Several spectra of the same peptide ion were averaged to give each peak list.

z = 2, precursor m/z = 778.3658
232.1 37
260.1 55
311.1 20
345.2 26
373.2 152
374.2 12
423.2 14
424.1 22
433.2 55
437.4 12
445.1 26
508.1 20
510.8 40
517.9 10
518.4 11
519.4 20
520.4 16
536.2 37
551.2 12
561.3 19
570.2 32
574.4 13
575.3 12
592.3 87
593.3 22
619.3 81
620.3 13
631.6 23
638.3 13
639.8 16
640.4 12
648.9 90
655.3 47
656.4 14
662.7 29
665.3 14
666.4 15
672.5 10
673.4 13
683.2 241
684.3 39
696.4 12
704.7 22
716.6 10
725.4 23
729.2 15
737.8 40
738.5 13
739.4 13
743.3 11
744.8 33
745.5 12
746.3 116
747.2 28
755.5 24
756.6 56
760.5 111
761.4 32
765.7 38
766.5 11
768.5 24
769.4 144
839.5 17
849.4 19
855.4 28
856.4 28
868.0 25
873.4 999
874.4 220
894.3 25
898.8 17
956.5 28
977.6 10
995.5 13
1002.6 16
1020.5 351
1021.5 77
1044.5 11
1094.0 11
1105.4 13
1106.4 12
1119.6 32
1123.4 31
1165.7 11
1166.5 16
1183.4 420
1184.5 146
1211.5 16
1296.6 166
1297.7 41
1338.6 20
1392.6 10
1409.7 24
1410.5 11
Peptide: C(+57.02)VIYM(+15.99)PNTQSQAK - confident
Elemental formula: C65H106N18O22S2 | Calculated mass: 1554.7170 Da | Share of listed intensity explained: 71% | Backbone bonds with an ion: 8 of 12 | Order not shown by the fragments: C1-V2, P6-N7, T8-Q9, S10-Q11
Peak labels: 433.2 y4, 873.4 y8, 1020.5 y9, 510.8 y9²⁺, 1183.4 y10, 592.3 y10²⁺, 1296.6 y11, 648.9 y11²⁺, 260.1 b2, 373.2 b3, 536.2 b4, 683.2 b5, 894.3 b7, 1123.4 b9, 1338.6 b11, 1409.7 b12, 855.4 y8-H2O, 856.4 y8-NH3, 232.1 a2, 345.2 a3, 655.3 a5, 769.4 prec-H2O²⁺, 374.2 b3+i, 684.3 b5+i, 874.4 y8+i, 1021.5 y9+i, 1184.5 y10+i, 1297.7 y11+i, 1410.5 b12+i

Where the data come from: Taxonomy: Schizosaccharomyces pombe. These are CID spectra. The fragment scans are low resolution (about ±0.5 m/z).